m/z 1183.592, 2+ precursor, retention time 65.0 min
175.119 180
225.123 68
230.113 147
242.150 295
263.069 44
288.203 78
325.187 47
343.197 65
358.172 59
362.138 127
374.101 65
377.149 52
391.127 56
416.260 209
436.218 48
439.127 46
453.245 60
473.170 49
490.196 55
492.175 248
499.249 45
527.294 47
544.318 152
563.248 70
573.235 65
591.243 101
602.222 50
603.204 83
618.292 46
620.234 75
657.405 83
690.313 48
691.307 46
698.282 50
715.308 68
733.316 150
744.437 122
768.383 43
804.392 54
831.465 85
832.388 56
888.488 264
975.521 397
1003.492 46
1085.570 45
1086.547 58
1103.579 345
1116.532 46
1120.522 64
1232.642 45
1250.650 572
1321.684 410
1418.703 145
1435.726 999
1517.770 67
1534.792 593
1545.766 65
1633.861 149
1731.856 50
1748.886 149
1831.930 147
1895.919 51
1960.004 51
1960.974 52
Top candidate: IQTQM[Oxidation]DVVNAFQSGSSIQGALR
Confidence: 0.99
Cleavages seen: 19 of 21; Observed mass: 2365.169 Da
Labelled peaks:
y1 175.12
b2-NH3 225.12
int(QT) 230.11
b2 242.15
int(M[Oxidation]D) 263.07
y2 288.20
b3-H2O 325.19
b3 343.20
int(QTQ) 358.17
int(M[Oxidation]DV) 362.14
int(TQM[Oxidation]) 377.15
int(QM[Oxidation]D) 391.13
y4 416.26
b4-H2O 453.25
int(QM[Oxidation]DV) 490.20
int(TQM[Oxidation]D) 492.18
y5-NH3 527.29
y5 544.32
b5 618.29
y6 657.41
b6-H2O 715.31
b6 733.32
y7 744.44
b7-CH4SO 768.38
a7 804.39
y8 831.47
b7 832.39
y9 888.49
y10 975.52
y19-H2O²⁺ 1003.49
y11-H2O 1085.57
y11-NH3 1086.55
y11 1103.58
b10 1116.53
y12-H2O 1232.64
y12 1250.65
y13 1321.68
y14-NH3 1418.70
y14 1435.73
y15-NH3 1517.77
y15 1534.79
y16 1633.86
y17-NH3 1731.86
y17 1748.89
y18-CH4SO 1831.93
y18 1895.92

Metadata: Source species: Homo sapiens. Precursor fragmentation: HCD.